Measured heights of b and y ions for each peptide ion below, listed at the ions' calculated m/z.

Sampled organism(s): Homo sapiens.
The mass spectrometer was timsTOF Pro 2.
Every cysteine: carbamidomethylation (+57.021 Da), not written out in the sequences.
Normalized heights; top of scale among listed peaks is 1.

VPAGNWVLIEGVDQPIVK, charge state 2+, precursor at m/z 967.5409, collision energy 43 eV
246.181 = 0.19 y2
268.166 = 0.16 b3
325.187 = 0.18 b4
359.265 = 0.14 y3
439.230 = 0.53 b5
456.318 = 0.76 y4
584.377 = 0.72 y5
625.309 = 0.53 b6
699.404 = 0.27 y6
724.378 = 1.00 b7
798.472 = 0.16 y7
837.462 = 0.39 b8
855.493 = 0.31 y8
950.546 = 0.41 b9
984.536 = 0.42 y9
1079.588 = 0.17 b10
1097.620 = 0.33 y10
1136.610 = 0.09 b11
1210.704 = 0.39 y11
1235.678 = 0.09 b12
1309.773 = 0.28 y12
1350.705 = 0.15 b13

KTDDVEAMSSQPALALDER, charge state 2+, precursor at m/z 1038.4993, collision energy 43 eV
304.162 = 0.32 y2
559.272 = 0.28 b5
688.315 = 0.55 b6
759.352 = 0.15 b7
884.484 = 0.33 y8
977.424 = 1.00 b9
1192.515 = 0.65 b11

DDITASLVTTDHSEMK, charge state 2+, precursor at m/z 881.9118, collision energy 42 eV
344.145 = 0.24 b3
407.196 = 0.22 y3
445.193 = 0.13 b4
494.228 = 0.77 y4
516.230 = 0.46 b5
603.262 = 0.62 b6
631.287 = 0.74 y5
716.346 = 0.28 b7
746.314 = 0.12 y6
815.415 = 0.33 b8
847.361 = 0.20 y7
916.462 = 0.12 b9
948.409 = 1.00 y8
1017.510 = 0.53 b10
1047.478 = 0.38 y9
1160.562 = 0.10 y10
1247.594 = 0.11 y11
1318.631 = 0.32 y12

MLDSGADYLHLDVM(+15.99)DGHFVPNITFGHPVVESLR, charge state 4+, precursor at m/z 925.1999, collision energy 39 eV
360.159 = 0.49 b3
400.237 = 1.00 y7++
447.191 = 0.23 b4
468.767 = 0.60 y8++
497.277 = 0.37 y9++
504.212 = 0.40 b5
504.278 = 0.22 y4
575.249 = 0.10 b6
603.346 = 0.11 y5
690.276 = 0.21 b7
702.414 = 0.11 y6
783.425 = 0.79 y14++
789.352 = 0.52 b14++
799.467 = 0.24 y7
832.960 = 0.55 y15++
853.340 = 0.45 b8
906.494 = 0.34 y16++
993.548 = 0.12 y9
1003.534 = 0.26 y18++
1017.440 = 0.49 b18++
1066.974 = 0.24 b19++
1115.501 = 0.23 b20++
1140.616 = 0.23 y10
1172.522 = 0.49 b21++

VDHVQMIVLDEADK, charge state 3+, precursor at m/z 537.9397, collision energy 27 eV
226.119 = 0.04 b4++
262.140 = 0.21 y2
290.148 = 0.39 b5++
333.177 = 0.42 y3
345.669 = 0.27 y6++
352.162 = 0.35 b3
395.203 = 0.30 y7++
412.210 = 0.26 b7++
451.230 = 0.19 b4
462.219 = 0.21 y4
517.265 = 0.06 y9++
577.246 = 1.00 y5
579.289 = 0.28 b5
581.295 = 0.25 y10++
690.330 = 0.41 y6
710.329 = 0.87 b6
789.399 = 0.69 y7
823.413 = 0.65 b7
902.483 = 0.11 y8
922.482 = 0.17 b8

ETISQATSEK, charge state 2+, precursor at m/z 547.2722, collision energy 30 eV
276.155 = 0.27 y2
344.182 = 0.19 b3
363.187 = 0.17 y3
431.214 = 0.06 b4
464.235 = 0.31 y4
535.272 = 0.32 y5
663.331 = 0.25 y6
731.357 = 0.10 b7
750.363 = 1.00 y7
863.447 = 0.14 y8
947.432 = 0.04 b9
964.495 = 0.05 y9

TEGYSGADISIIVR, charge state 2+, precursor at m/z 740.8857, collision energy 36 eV
231.098 = 0.45 b2
274.187 = 0.45 y2
288.119 = 0.86 b3
387.271 = 0.40 y3
451.182 = 0.45 b4
500.355 = 0.17 y4
538.214 = 0.33 b5
587.388 = 0.64 y5
595.236 = 0.40 b6
666.273 = 0.34 b7
700.472 = 0.62 y6
781.300 = 0.32 b8
815.499 = 0.71 y7
886.536 = 0.51 y8
894.384 = 0.34 b9
943.557 = 1.00 y9
981.416 = 0.24 b10
1030.589 = 0.60 y10
1094.500 = 0.26 b11
1193.652 = 0.16 y11
1207.584 = 0.39 b12
1250.674 = 0.27 y12

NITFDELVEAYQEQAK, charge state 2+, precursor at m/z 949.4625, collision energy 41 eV
228.134 = 0.54 b2
329.182 = 0.49 b3
346.208 = 0.58 y3
475.251 = 0.94 y4
476.250 = 0.66 b4
591.277 = 0.67 b5
603.310 = 0.67 y5
720.320 = 0.54 b6
766.373 = 0.81 y6
833.404 = 0.63 b7
837.410 = 0.90 y7
932.472 = 0.54 b8
966.453 = 1.00 y8
1061.515 = 0.69 b9
1065.521 = 0.57 y9
1132.552 = 0.63 b10
1178.605 = 0.67 y10
1569.743 = 0.30 y13

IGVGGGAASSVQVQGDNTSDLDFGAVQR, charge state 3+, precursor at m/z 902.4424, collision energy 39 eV
441.246 = 0.33 b6
512.283 = 0.18 b7
530.305 = 0.57 y5
583.320 = 0.85 b8
670.352 = 0.44 b9
677.373 = 0.34 y6
757.384 = 0.21 b10
792.400 = 0.93 y7
811.874 = 1.00 y15++
856.452 = 0.18 b11
861.408 = 0.82 y16++
905.484 = 0.66 y8
1020.511 = 0.36 y9
1083.579 = 0.46 b13
1107.543 = 0.16 y10
1208.591 = 0.44 y11
1211.638 = 0.38 b14
1494.682 = 0.18 y14

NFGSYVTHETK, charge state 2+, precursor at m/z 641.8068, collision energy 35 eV
248.160 = 0.08 y2
262.119 = 0.32 b2
319.140 = 0.34 b3
377.203 = 0.15 y3
406.172 = 0.18 b4
514.262 = 0.58 y4
569.235 = 0.03 b5
615.310 = 1.00 y5
668.304 = 0.05 b6
714.378 = 0.71 y6
769.352 = 0.04 b7
877.441 = 0.35 y7
906.410 = 0.02 b8
964.473 = 0.35 y8
1021.495 = 0.22 y9
1035.453 = 0.06 b9
1136.501 = 0.03 b10
1168.563 = 0.04 y10

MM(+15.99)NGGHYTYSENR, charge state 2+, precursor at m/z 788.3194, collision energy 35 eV
279.083 = 0.60 b2
507.169 = 0.55 b5
644.228 = 0.37 b6
668.300 = 0.35 y5
769.348 = 1.00 y6
932.411 = 0.45 y7